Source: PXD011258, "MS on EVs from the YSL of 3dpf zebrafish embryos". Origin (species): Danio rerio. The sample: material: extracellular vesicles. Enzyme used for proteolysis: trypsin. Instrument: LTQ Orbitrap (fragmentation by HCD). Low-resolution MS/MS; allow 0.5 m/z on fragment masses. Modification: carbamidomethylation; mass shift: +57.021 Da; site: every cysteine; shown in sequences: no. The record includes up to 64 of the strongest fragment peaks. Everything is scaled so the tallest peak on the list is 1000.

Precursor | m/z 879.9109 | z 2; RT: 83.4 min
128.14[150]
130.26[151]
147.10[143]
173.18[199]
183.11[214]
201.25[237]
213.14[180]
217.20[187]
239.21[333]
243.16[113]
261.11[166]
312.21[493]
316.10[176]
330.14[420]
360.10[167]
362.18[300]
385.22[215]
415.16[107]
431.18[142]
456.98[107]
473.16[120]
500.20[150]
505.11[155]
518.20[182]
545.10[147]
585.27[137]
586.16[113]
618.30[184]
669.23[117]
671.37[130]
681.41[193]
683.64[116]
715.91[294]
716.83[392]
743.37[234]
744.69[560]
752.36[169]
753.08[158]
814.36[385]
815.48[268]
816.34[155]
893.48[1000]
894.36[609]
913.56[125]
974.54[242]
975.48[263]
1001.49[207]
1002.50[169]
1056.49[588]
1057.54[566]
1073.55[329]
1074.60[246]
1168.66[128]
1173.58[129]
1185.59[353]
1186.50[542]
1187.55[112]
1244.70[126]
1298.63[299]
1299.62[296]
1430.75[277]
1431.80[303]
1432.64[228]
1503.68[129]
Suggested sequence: VTEMLEYPDYELEK (prob. 0.99)
Mods: none
Formula: C79H119N15O28S
Precursor error: +0.2 ppm
Explained intensity: 33%
Bonds covered: 9 of 13
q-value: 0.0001
Protein match: Titin isoform X1 (ttn.2, A0AC58GHF7)
Order not fixed by the main ion series: V1-T2, P8-D9, E11-E13
Marked peaks: 147.10 (y1) | 518.20 (y4) | 681.41 (y5) | 893.48 (y7) | 1056.49 (y8) | 1185.59 (y9) | 1298.63 (y10) | 201.25 (b2) | 330.14 (b3) | 183.11 (b2-18) | 312.21 (b3-18) | 173.18 (a2) | 894.36 (y7 13C) | 1299.62 (y10 13C)